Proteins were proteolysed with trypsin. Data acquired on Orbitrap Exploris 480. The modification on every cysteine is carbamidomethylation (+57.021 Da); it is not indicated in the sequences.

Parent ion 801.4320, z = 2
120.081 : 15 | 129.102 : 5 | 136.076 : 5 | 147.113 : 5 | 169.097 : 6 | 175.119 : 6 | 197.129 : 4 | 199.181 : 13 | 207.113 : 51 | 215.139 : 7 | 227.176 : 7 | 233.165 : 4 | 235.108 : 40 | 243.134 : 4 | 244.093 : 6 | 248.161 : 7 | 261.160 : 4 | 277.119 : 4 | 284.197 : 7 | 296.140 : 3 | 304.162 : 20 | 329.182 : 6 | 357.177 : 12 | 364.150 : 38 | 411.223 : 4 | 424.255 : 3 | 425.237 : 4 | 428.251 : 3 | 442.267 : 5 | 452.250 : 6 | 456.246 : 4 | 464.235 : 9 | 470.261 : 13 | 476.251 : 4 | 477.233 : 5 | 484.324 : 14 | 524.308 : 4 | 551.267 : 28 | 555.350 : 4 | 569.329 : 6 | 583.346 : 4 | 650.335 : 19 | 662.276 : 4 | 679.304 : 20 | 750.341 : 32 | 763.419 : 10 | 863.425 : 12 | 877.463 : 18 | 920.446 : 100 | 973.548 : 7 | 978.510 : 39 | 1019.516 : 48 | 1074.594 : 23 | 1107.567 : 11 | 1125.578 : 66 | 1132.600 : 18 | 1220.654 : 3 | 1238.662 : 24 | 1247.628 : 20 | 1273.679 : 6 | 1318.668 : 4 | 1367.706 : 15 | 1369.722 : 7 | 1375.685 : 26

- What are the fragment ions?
  175.119	y1+
304.162	y2+
679.304	y5+
750.341	y6+
863.425	y7+
920.446	y8+
1019.516	y9+
1132.600	y10+
1247.628	y11+
1318.668	y12+
1375.685	y13+
227.176	b2+
284.197	b3+
470.261	b5+
583.346	b6+
662.276	y5-NH3+
452.250	b5-H2O+
199.181	a2+
442.267	a5+
555.350	a6+
244.093	int(GAD)
357.177	int(LGAD)
136.076	immonium Y

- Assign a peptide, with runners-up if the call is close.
  LLGADLVGIAPYDER
How sure: 99%
Probable co-eluting peptide: SFEIFTNLVSSETK/2 at m/z 801.41, with y1+ 147.113, b2+ 235.108, y2+ 248.161, b3+ 364.150, y4+ 464.235, b4+ 477.233, y5+ 551.267, y6+ 650.335, y7+ 763.419, y8+ 877.463, y9+ 978.510, y10+ 1125.578, y11+ 1238.662, y12+ 1367.706